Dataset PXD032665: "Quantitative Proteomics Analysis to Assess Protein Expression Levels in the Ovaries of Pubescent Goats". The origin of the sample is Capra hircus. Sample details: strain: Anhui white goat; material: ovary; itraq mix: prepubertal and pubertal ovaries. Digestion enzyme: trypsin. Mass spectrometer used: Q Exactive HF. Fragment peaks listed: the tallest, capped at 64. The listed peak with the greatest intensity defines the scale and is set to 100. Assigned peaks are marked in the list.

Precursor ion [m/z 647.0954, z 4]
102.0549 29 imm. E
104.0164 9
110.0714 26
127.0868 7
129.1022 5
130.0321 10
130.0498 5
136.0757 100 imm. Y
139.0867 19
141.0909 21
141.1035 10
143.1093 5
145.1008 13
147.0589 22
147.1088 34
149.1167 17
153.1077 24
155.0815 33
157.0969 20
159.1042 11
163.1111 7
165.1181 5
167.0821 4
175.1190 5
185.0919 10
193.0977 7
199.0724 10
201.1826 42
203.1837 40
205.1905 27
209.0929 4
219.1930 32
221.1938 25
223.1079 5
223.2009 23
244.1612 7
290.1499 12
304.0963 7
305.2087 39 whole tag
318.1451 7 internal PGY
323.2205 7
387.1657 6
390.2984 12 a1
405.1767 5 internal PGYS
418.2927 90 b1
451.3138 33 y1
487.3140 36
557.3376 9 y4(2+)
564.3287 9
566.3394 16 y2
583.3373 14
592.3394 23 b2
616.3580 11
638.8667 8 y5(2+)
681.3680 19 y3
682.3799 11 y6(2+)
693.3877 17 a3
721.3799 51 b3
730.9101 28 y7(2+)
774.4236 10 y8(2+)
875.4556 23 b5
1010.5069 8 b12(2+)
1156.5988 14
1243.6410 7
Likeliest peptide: [+304.2054]-IC[+71.0371]EPGYSPSYK[+304.2054]DDK[+304.2054]
Posterior probability: 90%
PTMs: an iTRAQ 8-plex tag on the N-terminus, propionamide on C2, an iTRAQ 8-plex tag on K11 and an iTRAQ 8-plex tag on K14
Chemical formula: C94[13C]21H181N26[15N]3O35S
Explained intensity: 45%